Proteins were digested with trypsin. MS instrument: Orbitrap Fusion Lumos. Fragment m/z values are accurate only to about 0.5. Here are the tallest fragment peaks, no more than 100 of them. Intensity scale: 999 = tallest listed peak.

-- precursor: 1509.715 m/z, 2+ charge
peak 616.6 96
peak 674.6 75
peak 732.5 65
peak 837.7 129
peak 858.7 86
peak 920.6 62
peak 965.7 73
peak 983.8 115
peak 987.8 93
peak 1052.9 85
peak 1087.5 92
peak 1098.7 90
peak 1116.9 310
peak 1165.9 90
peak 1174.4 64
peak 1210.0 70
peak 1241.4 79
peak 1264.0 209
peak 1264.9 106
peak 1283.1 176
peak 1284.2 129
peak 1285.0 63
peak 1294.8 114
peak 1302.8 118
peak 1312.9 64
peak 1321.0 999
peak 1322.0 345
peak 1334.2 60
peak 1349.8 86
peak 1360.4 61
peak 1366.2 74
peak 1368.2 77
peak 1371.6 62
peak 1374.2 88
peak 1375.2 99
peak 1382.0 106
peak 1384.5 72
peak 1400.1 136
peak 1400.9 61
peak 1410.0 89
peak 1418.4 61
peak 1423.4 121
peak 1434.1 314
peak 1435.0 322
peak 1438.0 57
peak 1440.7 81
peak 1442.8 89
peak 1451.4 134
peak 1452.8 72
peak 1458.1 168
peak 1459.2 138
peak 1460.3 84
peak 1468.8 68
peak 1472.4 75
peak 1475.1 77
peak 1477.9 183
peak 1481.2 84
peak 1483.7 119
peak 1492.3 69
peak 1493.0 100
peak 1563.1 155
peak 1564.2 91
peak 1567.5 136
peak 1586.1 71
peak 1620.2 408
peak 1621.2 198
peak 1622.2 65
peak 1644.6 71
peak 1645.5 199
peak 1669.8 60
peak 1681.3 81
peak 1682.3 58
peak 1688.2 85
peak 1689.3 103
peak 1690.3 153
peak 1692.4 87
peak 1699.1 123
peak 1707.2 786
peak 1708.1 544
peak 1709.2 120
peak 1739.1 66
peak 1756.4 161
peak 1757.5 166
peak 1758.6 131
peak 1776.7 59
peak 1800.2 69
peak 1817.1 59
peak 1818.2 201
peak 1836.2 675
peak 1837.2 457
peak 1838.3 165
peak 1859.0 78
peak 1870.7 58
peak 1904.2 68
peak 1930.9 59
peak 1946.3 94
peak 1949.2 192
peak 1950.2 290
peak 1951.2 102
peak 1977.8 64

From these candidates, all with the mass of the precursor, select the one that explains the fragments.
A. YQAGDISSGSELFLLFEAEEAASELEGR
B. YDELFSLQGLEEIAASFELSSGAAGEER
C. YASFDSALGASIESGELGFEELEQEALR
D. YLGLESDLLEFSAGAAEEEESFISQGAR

C; YASFDSALGASIESGELGFEELEQEALR. Count of matched b and y ions: 3 for A, 2 for B, 18 for C and 5 for D.

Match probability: 0.99
Fragment assignments:
* 1321.0 = y11
* 1707.2 = y15
* 1836.2 = y16
* 1708.1 = y15 M+1
* 1837.2 = y16 M+1
* 1620.2 = y14
* 1322.0 = y11 M+1
* 1435.0 = y12 M+1
* 1434.1 = y12
* 1116.9 = y9
* 1264.0 = y10
* 1818.2 = y16-H2O
* 1621.2 = y14 M+1
* 1949.2 = y17
* 1563.1 = y13
* 837.7 = b8-H2O
* 1699.1 = b17
* 983.8 = b10
* 1382.0 = b14-H2O
* 1264.9 = y10 M+1
* 616.6 = y5
* 987.8 = y8
* 1564.2 = y13 M+1
* 1165.9 = b12-H2O
* 858.7 = y7
* 965.7 = b10-H2O
* 1586.1 = b16
* 1739.1 = b18-NH3
* 1312.9 = b13